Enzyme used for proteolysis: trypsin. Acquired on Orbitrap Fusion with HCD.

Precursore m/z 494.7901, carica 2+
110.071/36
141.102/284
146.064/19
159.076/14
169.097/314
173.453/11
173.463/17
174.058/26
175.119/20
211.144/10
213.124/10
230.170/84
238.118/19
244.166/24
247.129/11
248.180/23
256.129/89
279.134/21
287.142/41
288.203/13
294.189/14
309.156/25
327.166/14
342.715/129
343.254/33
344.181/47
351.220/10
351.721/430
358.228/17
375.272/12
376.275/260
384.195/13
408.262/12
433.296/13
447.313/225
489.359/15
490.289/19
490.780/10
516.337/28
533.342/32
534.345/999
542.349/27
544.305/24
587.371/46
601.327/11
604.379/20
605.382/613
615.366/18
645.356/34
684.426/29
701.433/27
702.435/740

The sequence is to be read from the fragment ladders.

A precursor at m/z 494.7901 with charge 2+ means a neutral mass of 987.566 Da.

y series from the C-terminal end, starting value H2O + H+ (19.018):
y1 376.275: +357.257 = K(+229.16)
y2 447.313: +71.038 = A
y3 534.345: +87.032 = S
y4 605.382: +71.037 = A
y5 702.435: +97.053 = P
What remains between the final y ion and the whole peptide (MH+)? 286.14 = an open gap

Reading from the N-terminal end, the b series starts at a proton (1.007):
b1 174.058: +173.051 = M with the terminal +42.01
b2 287.142: +113.084 = L/I
b3 384.195: +97.053 = P

[Acetyl]-MIPASAK[TMT6plex] matches; calculated mass 987.563 Da. The masses do not tell L from I, so that choice is not read from the ladders.

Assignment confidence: 99%
Interpreted peaks:
  534.345 y3
  702.435 y5
  605.382 y4
  351.721 y5++
  169.097 int PA
  141.102 int PA-CO
  376.275 y1
  447.313 y2
  342.715 y5-H2O++
  256.129 int PAS
  230.170 intact tag
  587.371 y4-H2O
  287.142 b2
  684.426 y5-H2O
  516.337 y3-H2O
  174.058 b1
  238.118 int PAS-H2O
  146.064 a1
  327.166 int PASA
  159.076 int AS
  294.189 y4-H2O++
  384.195 b3
  408.262 y6++
  211.144 int IP